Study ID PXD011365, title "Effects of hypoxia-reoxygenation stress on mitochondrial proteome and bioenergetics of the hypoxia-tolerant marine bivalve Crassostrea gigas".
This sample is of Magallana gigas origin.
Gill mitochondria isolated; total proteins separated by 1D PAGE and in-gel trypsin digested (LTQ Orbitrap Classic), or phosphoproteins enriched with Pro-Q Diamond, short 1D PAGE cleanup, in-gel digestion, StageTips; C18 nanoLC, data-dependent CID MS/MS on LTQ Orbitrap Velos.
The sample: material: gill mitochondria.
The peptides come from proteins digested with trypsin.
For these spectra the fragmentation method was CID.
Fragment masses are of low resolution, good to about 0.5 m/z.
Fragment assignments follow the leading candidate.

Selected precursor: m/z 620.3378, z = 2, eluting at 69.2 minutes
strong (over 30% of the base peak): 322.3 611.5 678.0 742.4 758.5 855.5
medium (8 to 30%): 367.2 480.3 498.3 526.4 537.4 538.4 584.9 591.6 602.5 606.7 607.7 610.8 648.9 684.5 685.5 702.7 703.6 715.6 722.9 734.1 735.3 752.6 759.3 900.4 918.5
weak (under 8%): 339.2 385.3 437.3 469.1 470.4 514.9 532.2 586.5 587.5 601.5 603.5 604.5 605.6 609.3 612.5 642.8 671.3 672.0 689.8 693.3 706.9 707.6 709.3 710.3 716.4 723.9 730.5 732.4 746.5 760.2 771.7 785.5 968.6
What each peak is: y6 742.4, prec-18^2+ 611.5, y7 855.5, y2 322.3, y5 685.5, b5-18 480.3, b5 498.3, b9 918.5, y4 538.4, b7-18 684.5, b9-18 900.4, b6-18 537.4, b4-18 367.2, b4 385.3, y8 968.6, b8-18 785.5, y3 437.3
ID: LGTIIGFTDFR, very high, 99%
Calculated monoisotopic mass: 1238.6659 Da | Error: -3.9 ppm | Observed mass: 1238.661 Da